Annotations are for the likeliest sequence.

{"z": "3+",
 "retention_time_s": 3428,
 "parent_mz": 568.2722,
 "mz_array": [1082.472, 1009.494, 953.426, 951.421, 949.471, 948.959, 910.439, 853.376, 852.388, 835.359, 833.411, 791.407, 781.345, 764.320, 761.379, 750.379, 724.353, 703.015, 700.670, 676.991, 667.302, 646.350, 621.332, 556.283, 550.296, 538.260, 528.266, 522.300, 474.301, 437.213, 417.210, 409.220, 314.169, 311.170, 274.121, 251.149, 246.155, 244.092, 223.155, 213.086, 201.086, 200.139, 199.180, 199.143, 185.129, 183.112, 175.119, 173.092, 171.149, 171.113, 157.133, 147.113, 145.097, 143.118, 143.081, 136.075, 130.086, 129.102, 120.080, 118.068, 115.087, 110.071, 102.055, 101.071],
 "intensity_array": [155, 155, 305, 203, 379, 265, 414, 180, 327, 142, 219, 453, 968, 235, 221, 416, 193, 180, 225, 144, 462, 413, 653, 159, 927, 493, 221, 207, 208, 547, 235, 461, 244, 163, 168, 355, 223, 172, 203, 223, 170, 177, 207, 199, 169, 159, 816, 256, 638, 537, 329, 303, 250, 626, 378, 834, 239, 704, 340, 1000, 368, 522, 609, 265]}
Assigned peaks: 175.119 is y1, 246.155 is y2, 409.220 is y3, 538.260 is y4, 667.302 is y5, 781.345 is y6, 852.388 is y7, 953.426 is y8, 1082.472 is y9, 251.149 is b2, 437.213 is b4, 550.296 is b5, 621.332 is b6, 311.170 is b6²⁺, 750.379 is b7, 764.320 is y6-NH3, 835.359 is y7-NH3, 833.411 is b8-H2O, 417.210 is b8-H2O²⁺, 223.155 is a2, 522.300 is a5, 145.097 is internal-TA-CO, 157.133 is internal-LA-CO, 173.092 is internal-TA, 185.129 is internal-LA, 201.086 is internal-AE, 244.092 is internal-NE, 314.169 is internal-IAE, 102.055 is immonium E, 110.071 is immonium H, 136.075 is immonium Y
Best hit: HLADIAETANEEYAR
Conf.: very strong
Not ruled out: nothing close
Chemical formula: C72H111N21O27
Calculated mass: 1701.7958 Da
Share of listed intensity explained: 53%
Bond coverage: 12 of 14
Protein's organism: Marchantia polymorpha
Residues the ladder does not order: H1-L2, A3-D4

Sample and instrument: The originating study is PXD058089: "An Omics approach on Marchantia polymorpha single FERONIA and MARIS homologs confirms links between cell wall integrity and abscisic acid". The sample was obtained from Marchantia polymorpha. Conditions of this sample: run type: fraction series; material: thallus with rhizoids; pooled conditions: Tak-1, Tak-2, Mpfer-1, Mpmri-1; extract: strong cation exchange fractionation; fraction: SCX fraction 8. The peptides result from digestion with trypsin. Instrument used: Q Exactive Plus. Fragmentation used: HCD.